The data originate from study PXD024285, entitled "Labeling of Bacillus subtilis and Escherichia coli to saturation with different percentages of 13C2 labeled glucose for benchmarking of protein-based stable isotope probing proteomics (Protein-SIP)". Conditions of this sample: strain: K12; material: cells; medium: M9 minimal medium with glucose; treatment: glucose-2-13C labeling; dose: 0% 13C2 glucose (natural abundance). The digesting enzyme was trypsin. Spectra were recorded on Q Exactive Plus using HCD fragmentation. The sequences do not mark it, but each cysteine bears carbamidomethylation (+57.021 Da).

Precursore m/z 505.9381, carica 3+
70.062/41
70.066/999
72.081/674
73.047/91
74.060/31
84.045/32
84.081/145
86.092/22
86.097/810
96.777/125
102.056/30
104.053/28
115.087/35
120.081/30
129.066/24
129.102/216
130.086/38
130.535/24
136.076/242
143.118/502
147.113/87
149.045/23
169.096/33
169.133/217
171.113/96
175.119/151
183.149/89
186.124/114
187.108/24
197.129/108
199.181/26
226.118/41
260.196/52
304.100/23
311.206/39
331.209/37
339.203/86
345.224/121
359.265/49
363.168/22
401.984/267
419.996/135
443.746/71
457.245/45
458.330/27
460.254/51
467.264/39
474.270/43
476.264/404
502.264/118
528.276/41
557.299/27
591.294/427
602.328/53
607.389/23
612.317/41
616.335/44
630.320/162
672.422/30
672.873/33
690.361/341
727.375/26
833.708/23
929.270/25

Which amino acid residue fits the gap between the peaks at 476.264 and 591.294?
Observed 115.030, residue mass 115.027, matched to aspartate (D).

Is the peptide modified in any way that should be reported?
No.

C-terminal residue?
Arginine, i.e. R.

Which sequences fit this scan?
{"AGPLAGYPVVDMGIR": "very high"}

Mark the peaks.
70.066 is imm(P) | 72.081 is imm(V) | 86.097 is imm(L/I) | 104.053 is imm(M) | 129.066 is b2 | 136.076 is imm(Y) | 143.118 is internal GI-28 | 169.133 is internal PV-28 | 171.113 is internal GI | 175.119 is y1 | 197.129 is internal PV | 226.118 is b3 | 311.206 is a4 | 339.203 is b4 | 345.224 is y3 | 443.746 is y8^2 | 467.264 is b6 | 476.264 is y4 | 502.264 is internal PLAGY | 591.294 is y5 | 602.328 is a7 | 612.317 is b7-18 | 630.320 is b7 | 690.361 is y6 | 727.375 is b8

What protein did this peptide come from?
Elongation factor G (fusA, P0A6N0, Escherichia coli), residues 563 to 577.

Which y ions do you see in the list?
y1, y3, y4, y5, y6 and y8.